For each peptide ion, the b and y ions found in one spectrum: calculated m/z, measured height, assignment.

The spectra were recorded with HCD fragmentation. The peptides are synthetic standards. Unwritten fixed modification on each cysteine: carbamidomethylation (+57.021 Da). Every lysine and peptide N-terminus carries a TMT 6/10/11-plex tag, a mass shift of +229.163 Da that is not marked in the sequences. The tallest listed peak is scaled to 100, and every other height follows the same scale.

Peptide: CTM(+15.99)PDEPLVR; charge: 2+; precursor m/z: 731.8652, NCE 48
175.119 100 y1
274.187 12 y2
387.271 3 y3
390.201 49 b1
484.324 98 y4
491.249 32 b2
613.367 45 y5
638.284 7 b3
728.394 2 y6
825.446 5 y7
850.364 1 b5
979.406 1 b6

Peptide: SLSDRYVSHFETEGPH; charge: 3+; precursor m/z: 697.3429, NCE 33
156.077 100 y1
253.130 42 y2
310.151 34 y3
317.202 5 b1
394.727 11 b5 2+
430.286 4 b2
439.194 5 y4
476.258 3 b6 2+
517.318 3 b3
525.793 4 b7 2+
540.241 10 y5
569.309 9 b8 2+
632.345 19 b4
637.838 43 b9 2+
669.284 4 y6
711.372 19 b10 2+
729.842 5 y12 2+
775.894 34 b11 2+
816.352 6 y7
826.418 10 b12 2+
890.939 21 b13 2+
919.450 31 b14 2+
967.976 7 b15 2+
1137.610 3 b8
1274.669 2 b9

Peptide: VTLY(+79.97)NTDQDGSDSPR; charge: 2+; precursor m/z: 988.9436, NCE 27
175.119 6 y1
272.172 18 y2
329.239 57 b1
359.204 100 y3
430.286 17 b2
474.231 5 y4
543.370 11 b3
561.263 5 y5
618.284 80 y6
733.311 6 y7
786.400 6 b4
824.828 3 y14 2+
861.370 44 y8
900.443 6 b5
976.397 8 y9
1001.491 5 b6
1077.444 5 y10
1116.518 37 b7
1191.487 5 y11
1244.576 3 b8
1359.603 35 b9
1434.517 6 y12
1547.601 7 y13
1618.683 28 b12
1648.649 21 y14
1705.716 3 b13